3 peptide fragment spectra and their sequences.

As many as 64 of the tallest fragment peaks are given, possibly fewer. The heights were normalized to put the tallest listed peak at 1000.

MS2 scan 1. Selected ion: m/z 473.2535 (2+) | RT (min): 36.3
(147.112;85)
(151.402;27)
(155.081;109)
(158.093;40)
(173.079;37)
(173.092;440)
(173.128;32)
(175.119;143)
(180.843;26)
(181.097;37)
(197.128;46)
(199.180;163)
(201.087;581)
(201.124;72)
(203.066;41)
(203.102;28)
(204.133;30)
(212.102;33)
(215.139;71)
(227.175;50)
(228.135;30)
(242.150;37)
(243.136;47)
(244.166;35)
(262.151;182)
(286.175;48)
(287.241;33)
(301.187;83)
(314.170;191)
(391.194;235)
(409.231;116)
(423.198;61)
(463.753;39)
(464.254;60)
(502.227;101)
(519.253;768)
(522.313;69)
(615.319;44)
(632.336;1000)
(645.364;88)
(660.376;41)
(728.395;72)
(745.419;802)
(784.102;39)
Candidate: AELLEQSR
Estimated confidence: 0.85
Runners-up: AELLQESR (prob. 0.10)
Mods: none
Precursor error: -0.3 ppm
Observed mass: 944.492 Da
Order taken from the database: A1-E2, E5-Q6
Interpreted peaks for the leading candidate: [(158.093, "y1-NH3"), (173.092, "a2"), (175.119, "y1"), (199.180, "internal LL-CO"), (201.087, "b2"), (215.139, "internal EL-CO"), (227.175, "internal LL"), (243.136, "internal EL"), (262.151, "y2"), (286.175, "a3"), (314.170, "b3"), (502.227, "y4-NH3"), (519.253, "y4"), (632.336, "y5"), (728.395, "y6-NH3"), (745.419, "y6")]

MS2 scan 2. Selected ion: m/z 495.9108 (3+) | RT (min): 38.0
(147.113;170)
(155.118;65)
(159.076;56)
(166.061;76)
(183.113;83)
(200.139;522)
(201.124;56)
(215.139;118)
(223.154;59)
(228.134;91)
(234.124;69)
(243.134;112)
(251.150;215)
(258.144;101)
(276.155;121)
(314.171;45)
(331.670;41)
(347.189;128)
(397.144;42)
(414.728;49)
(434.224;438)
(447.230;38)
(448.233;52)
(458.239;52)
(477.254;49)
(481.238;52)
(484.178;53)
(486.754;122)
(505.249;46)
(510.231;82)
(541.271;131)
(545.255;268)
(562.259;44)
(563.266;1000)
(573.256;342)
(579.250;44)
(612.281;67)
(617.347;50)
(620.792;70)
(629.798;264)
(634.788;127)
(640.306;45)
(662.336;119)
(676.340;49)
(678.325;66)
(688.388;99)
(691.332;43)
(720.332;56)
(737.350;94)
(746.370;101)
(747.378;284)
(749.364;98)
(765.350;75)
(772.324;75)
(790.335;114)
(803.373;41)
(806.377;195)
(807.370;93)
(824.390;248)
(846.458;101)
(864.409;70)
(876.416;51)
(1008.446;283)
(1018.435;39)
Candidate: NIIHGSDSVESAEK
Estimated confidence: 0.99
Runners-up: none
Mods: none
Precursor error: -0.1 ppm
Observed mass: 1484.711 Da
Order taken from the database: N1-I2, G5-D7
Interpreted peaks: [(147.113, "y1"), (159.076, "internal SA"), (200.139, "a2"), (223.154, "internal IH-CO"), (228.134, "b2"), (251.150, "internal IH"), (258.144, "y2-H2O"), (276.155, "y2"), (331.670, "y6++"), (347.189, "y3"), (397.144, "internal HGSD"), (434.224, "y4"), (545.255, "y5-H2O"), (563.266, "y5"), (573.256, "y11++"), (620.792, "y12-H2O++"), (629.798, "y12++"), (662.336, "y6"), (720.332, "b7-NH3"), (737.350, "b7"), (749.364, "y7"), (806.377, "b8-H2O"), (807.370, "b8-NH3"), (824.390, "b8"), (1008.446, "y10")]

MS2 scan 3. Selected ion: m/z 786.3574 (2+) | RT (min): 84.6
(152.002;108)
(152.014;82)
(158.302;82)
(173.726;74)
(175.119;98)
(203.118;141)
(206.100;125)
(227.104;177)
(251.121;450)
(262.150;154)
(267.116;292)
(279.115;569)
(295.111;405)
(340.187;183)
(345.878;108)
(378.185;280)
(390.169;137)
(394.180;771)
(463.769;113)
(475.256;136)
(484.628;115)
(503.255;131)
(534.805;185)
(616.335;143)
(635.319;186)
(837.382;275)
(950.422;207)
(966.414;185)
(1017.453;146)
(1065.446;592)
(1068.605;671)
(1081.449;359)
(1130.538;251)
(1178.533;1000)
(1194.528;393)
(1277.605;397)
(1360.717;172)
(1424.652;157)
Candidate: M[Oxidation]FVLDEADEMLSR
Estimated confidence: 0.98
Runners-up: none
Mods: oxidation on M1
Precursor error: -0.3 ppm
Observed mass: 1570.700 Da
Order taken from the database: E6-D8, E9-L11
Interpreted peaks: [(175.119, "y1"), (262.150, "y2"), (267.116, "a2"), (295.111, "b2"), (394.180, "b3"), (475.256, "internal FVLD"), (635.319, "y5"), (950.422, "y8"), (1065.446, "y9"), (1178.533, "y10"), (1277.605, "y11"), (1424.652, "y12")]

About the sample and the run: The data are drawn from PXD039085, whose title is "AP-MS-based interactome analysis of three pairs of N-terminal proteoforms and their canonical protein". organism=Homo sapiens. For digestion, trypsin was used. The mass spectrometer used was Q Exactive HF, with HCD as the fragmentation method.